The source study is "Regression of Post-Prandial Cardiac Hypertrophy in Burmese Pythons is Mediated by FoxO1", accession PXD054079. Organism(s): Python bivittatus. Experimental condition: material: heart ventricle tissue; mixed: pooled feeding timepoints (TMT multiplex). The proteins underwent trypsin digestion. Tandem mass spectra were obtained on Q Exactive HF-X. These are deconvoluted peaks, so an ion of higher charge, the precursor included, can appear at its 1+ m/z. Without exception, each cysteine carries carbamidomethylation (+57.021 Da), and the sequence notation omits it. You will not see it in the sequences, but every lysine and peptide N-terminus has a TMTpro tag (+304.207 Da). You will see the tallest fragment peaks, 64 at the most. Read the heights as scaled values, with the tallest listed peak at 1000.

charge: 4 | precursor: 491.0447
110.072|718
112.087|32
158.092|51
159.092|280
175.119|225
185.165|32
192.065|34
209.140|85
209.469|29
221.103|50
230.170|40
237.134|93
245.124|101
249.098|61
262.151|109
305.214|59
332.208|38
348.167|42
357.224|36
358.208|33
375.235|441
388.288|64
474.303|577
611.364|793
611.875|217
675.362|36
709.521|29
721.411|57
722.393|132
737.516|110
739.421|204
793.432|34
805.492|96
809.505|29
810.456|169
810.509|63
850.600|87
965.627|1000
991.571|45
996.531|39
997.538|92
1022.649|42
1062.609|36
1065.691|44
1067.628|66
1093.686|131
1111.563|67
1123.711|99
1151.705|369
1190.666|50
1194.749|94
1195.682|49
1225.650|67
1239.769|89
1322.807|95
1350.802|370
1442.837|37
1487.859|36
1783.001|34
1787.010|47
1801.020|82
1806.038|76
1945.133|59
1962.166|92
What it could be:
1. KLDWAQHVISR | very high
Calculated monoisotopic mass: 1960.1504 Da
Share of listed intensity explained: 79%
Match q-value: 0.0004
Species: Python bivittatus
Observed mass: 1960.150 Da
Fragment assignments: 175.119 = y1 | 262.151 = y2 | 375.235 = y3 | 474.303 = y4 | 611.364 = y5 | 739.421 = y6 | 810.456 = y7 | 996.531 = y8 | 1111.563 = y9 | 737.516 = b1 | 850.600 = b2 | 965.627 = b3 | 1151.705 = b4 | 611.875 = b5²⁺ | 1350.802 = b6 | 1487.859 = b7 | 158.092 = y1-NH3 | 245.124 = y2-NH3 | 357.224 = y3-H2O | 358.208 = y3-NH3 | 721.411 = y6-H2O | 722.393 = y6-NH3 | 793.432 = y7-NH3 | 709.521 = a1 | 1123.711 = a4 | 1322.807 = a6 | 209.140 = internal HV-CO | 237.134 = internal HV | 110.072 = imm(H) | 112.087 = imm(R-NH3) | 159.092 = imm(W) | 305.214 = tag ion